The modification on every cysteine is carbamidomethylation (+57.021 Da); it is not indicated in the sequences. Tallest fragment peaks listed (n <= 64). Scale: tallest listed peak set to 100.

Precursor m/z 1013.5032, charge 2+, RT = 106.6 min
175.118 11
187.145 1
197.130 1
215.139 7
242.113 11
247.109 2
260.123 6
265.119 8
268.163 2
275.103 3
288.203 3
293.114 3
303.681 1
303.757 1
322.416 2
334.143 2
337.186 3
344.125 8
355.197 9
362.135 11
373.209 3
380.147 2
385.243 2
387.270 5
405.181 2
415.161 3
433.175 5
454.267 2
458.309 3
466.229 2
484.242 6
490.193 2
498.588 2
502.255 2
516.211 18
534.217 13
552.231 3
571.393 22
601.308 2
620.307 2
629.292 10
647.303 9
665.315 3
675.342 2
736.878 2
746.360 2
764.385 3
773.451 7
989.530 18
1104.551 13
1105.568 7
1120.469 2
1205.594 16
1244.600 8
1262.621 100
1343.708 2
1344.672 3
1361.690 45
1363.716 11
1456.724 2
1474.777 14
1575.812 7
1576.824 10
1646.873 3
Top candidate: EYSATLVGTDSESDLAVIR [secure]
PTMs: none | Chemical formula: C86H140N22O34 | Monoisotopic mass: 2024.9902 Da | Explained intensity: 77% | Cleavages seen: 15 of 18 | Residues whose order the peaks leave open: E1-Y2, S11-E12, S13-D14
Annotation:
175.118 11 y1
187.145 1 int. TL-CO
197.130 1 int. TL-H2O
215.139 7 int. TL
242.113 11 int. SAT-H2O
247.109 2 ?
260.123 6 int. SAT
265.119 8 a2
268.163 2 ?
275.103 3 b2-H2O
288.203 3 y2
293.114 3 b2
303.681 1 ?
303.757 1 ?
322.416 2 ?
334.143 2 ?
337.186 3 ?
344.125 8 ?
355.197 9 ?
362.135 11 b3-H2O
373.209 3 int. SATL
380.147 2 b3
385.243 2 int. ATLV
387.270 5 y3
405.181 2 ?
415.161 3 ?
433.175 5 b4-H2O
454.267 2 ?
458.309 3 y4
466.229 2 ?
484.242 6 ?
490.193 2 ?
498.588 2 ?
502.255 2 ?
516.211 18 ?
534.217 13 b5-H2O
552.231 3 b5
571.393 22 y5
601.308 2 ?
620.307 2 ?
629.292 10 ?
647.303 9 b6-H2O
665.315 3 b6
675.342 2 ?
736.878 2 ?
746.360 2 ?
764.385 3 b7
773.451 7 y7
989.530 18 y9
1104.551 13 y10
1105.568 7 ?
1120.469 2 ?
1205.594 16 y11
1244.600 8 y12-H2O
1262.621 100 y12
1343.708 2 ?
1344.672 3 y13-NH3
1361.690 45 y13
1363.716 11 ?
1456.724 2 ?
1474.777 14 y14
1575.812 7 y15
1576.824 10 y15 13C
1646.873 3 y16

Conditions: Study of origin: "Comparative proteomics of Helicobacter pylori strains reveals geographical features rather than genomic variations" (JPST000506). Proteolysis was carried out with trypsin.